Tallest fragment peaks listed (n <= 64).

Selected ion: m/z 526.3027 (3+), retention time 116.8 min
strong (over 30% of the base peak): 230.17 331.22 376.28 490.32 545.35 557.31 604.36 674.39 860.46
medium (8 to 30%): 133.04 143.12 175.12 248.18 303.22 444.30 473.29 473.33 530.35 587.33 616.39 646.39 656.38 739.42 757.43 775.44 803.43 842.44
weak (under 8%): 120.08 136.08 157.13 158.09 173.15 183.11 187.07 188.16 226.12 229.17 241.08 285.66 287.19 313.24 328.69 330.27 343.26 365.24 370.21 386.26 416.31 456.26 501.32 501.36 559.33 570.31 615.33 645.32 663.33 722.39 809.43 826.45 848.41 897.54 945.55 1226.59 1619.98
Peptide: (+229.16)-TLTEEGINNK(+229.16)
Confidence: very high, 99%
Not ruled out: nothing close
Elemental formula: C62[13C]8H119N15[15N]2O23
Calculated monoisotopic mass: 1575.8874 Da
Intensity explained: 69%
Bonds covered: 9 of 9
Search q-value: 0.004
Protein match: Cingulin-like protein 1 (CGNL1, Q0VF96)
Labelled peaks:
187.07 int EG
230.17 whole tag
303.22 a1
331.22 b1
376.28 y1
416.31 a2
444.30 b2
473.29 y2-NH3
490.32 y2
545.35 b3
587.33 y3-NH3
604.36 y3
615.33 y9-NH3++
646.39 a4
656.38 b4-H2O
674.39 b4
757.43 y5-NH3
775.44 a5
803.43 b5
842.44 b6-H2O
860.46 b6

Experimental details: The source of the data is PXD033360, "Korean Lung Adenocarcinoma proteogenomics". Taxon: Homo sapiens. The sample: material: lung tissue; clinical group: never-smoker lung adenocarcinoma without EGFR or ALK alteration; extract: tryptic peptides, high-pH reversed-phase fraction, global proteome; fraction: 11. Digestion was done with trypsin. The measurements used Q Exactive as the mass spectrometer and HCD for fragmentation.